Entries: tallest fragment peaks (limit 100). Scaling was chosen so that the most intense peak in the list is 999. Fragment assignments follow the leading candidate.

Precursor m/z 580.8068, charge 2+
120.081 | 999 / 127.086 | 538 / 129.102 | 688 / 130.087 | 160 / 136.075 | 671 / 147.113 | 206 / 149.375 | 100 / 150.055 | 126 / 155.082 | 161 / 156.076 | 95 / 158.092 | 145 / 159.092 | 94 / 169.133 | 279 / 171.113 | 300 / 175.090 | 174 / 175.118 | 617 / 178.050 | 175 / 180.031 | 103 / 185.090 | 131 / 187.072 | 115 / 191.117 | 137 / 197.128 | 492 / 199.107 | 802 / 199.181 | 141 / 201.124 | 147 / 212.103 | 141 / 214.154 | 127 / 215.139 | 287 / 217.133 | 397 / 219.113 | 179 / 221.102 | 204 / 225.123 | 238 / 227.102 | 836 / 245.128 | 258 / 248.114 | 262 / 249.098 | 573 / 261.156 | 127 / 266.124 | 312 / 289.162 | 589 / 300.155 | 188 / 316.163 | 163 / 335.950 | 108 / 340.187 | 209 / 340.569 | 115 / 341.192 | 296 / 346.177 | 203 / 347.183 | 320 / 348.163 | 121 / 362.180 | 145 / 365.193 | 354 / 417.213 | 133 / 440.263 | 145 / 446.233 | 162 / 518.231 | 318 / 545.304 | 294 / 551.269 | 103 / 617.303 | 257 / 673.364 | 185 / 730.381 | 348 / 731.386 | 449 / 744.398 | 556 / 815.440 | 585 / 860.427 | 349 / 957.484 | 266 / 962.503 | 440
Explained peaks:
  175.118 y1 +R
  446.233 y4 +AAE
  545.304 y5 +V
  673.364 y6 +Q
  744.398 y7 +A
  815.440 y8 +A
  962.503 y9 +F
  199.107 b2 +TP
  346.177 b3 +F
  417.213 b4 +A
  158.092 y1-NH3
  171.113 a2
  316.163 internal PFA
  120.081 Imm-F
Plausible peptides:
1. TPFAAQVAAER, probability 99%
Modifications: none
Formula: C51H81N15O16
Monoisotopic mass: 1159.5986 Da
Backbone bonds with an ion: 7 of 10
Species: Proteus mirabilis
Cleavage: one end was not made by the enzyme
Order taken from the database: T1-P2, A8-E10

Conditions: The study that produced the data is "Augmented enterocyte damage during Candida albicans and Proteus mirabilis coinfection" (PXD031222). The study covers Candida albicans and Proteus mirabilis HI4320. Recorded for this sample: strain: HI4320; medium: KBM cell culture medium; treatment: none (unconditioned medium); time: 5 h. Proteins were digested with trypsin. Spectra were acquired on Q Exactive HF.